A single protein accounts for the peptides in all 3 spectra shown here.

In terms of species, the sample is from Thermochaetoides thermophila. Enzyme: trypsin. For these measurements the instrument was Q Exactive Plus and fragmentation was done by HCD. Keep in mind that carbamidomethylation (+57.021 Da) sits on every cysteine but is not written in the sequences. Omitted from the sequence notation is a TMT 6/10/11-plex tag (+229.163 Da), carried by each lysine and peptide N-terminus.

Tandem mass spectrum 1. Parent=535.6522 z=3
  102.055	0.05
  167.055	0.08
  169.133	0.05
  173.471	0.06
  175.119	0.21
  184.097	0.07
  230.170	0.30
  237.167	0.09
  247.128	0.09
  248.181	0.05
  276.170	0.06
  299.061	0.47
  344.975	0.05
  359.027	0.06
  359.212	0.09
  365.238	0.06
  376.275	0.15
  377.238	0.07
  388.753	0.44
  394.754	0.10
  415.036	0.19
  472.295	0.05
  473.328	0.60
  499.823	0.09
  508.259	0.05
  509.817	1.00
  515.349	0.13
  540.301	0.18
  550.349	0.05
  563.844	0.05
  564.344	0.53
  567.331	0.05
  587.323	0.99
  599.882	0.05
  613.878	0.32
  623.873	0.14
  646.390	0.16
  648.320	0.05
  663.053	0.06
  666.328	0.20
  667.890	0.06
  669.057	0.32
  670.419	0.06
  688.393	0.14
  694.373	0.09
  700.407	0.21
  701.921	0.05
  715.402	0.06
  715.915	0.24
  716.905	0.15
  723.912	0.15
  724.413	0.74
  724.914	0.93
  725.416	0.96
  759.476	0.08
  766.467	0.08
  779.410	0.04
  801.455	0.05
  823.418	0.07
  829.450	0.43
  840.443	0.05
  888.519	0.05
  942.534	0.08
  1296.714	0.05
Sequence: ELDIELMKR
Confidence: almost certain
Assignments: immonium E = 102.06 | y1+ = 175.12 | intact tag = 230.17 | b1+ = 359.21 | y4++ = 388.75 | b2+ = 472.30 | y6++ = 509.82 | y2-NH3+ = 515.35 | y7++ = 567.33 | b3+ = 587.32 | y8++ = 623.87 | y3-NH3+ = 646.39 | b4+ = 700.41 | b8++ = 715.92 | y4-NH3+ = 759.48 | a5+ = 801.46 | b5+ = 829.45 | y5-NH3+ = 888.52 | b6+ = 942.53

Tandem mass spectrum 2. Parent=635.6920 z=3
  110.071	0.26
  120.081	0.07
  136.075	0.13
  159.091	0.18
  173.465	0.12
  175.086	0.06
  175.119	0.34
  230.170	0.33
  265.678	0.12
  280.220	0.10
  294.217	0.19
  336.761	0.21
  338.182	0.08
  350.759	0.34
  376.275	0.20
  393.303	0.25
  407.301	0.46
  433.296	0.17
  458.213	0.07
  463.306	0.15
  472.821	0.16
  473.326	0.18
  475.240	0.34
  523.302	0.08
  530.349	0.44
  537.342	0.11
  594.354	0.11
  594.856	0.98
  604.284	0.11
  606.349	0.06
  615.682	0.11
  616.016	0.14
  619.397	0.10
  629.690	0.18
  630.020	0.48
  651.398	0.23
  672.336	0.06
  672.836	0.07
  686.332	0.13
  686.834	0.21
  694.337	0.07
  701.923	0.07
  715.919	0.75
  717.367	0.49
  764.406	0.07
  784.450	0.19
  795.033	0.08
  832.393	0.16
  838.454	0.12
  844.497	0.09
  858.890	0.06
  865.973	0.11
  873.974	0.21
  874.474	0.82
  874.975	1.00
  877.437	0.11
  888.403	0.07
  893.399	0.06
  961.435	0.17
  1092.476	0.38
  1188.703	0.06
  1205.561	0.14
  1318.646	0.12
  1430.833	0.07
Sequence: KLIMEDIEHYR
Confidence: almost certain
Assignments: immonium H = 110.07 | immonium Y = 136.08 | y1+ = 175.12 | intact tag = 230.17 | b1++ = 294.22 | y2+ = 338.18 | b2++ = 350.76 | b3++ = 407.30 | y3-NH3+ = 458.21 | b4++ = 472.82 | b4++ 13C = 473.33 | y3+ = 475.24 | b5++ = 537.34 | b6++ = 594.86 | y4+ = 604.28 | parent-H2O+++ = 629.69 | parent-NH3+++ = 630.02 | b7++ = 651.40 | b8++ = 715.92 | y5+ = 717.37 | b9++ = 784.45 | y6+ = 832.39 | b10++ = 865.97 | y7+ = 961.44 | y8+ = 1092.48 | b6+ = 1188.70 | y9+ = 1205.56 | y10+ = 1318.65 | b8+ = 1430.83

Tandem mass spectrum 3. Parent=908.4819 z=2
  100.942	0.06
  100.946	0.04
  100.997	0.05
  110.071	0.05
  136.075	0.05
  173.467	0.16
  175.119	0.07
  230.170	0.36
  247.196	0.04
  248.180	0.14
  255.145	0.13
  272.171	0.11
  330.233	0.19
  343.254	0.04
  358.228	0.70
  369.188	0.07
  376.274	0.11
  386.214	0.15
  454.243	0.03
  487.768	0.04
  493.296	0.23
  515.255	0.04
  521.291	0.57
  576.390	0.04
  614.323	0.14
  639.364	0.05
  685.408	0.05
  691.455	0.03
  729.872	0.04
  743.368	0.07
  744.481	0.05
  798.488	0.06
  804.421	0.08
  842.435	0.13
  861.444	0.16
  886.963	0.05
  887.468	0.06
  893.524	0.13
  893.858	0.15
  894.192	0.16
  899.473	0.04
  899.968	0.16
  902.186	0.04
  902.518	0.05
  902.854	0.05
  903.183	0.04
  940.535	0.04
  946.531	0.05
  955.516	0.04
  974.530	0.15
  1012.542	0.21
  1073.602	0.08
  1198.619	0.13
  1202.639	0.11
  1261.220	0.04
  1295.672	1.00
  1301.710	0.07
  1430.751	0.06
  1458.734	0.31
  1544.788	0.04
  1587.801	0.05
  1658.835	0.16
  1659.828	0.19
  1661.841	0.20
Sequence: QYPWGIVEVENPR
Confidence: almost certain
Assignments: immonium Y = 136.08 | y1+ = 175.12 | intact tag = 230.17 | y2-NH3+ = 255.15 | y2+ = 272.17 | a1+ = 330.23 | b1+ = 358.23 | y3-NH3+ = 369.19 | y3+ = 386.21 | internal-PWGI = 454.24 | a2+ = 493.30 | y4+ = 515.26 | b2+ = 521.29 | y5+ = 614.32 | y12++ = 729.87 | y6+ = 743.37 | b4+ = 804.42 | y7+ = 842.44 | b5+ = 861.44 | parent-H2O++ = 899.47 | parent-NH3++ = 899.97 | a6+ = 946.53 | y8+ = 955.52 | b6+ = 974.53 | y9+ = 1012.54 | b7+ = 1073.60 | y10+ = 1198.62 | b8+ = 1202.64 | y11+ = 1295.67 | b9+ = 1301.71 | b10+ = 1430.75 | y12+ = 1458.73 | b11+ = 1544.79

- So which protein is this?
  Septin-type G domain-containing protein (CTHT_0011000, G0S0R8, Chaetomium thermophilum).

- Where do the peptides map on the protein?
  ELDIELMKR (148-156), KLIMEDIEHYR (183-193), QYPWGIVEVENPR (243-255).

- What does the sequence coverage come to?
  The sequence coverage is 33 of 397 residues, equal to 8%.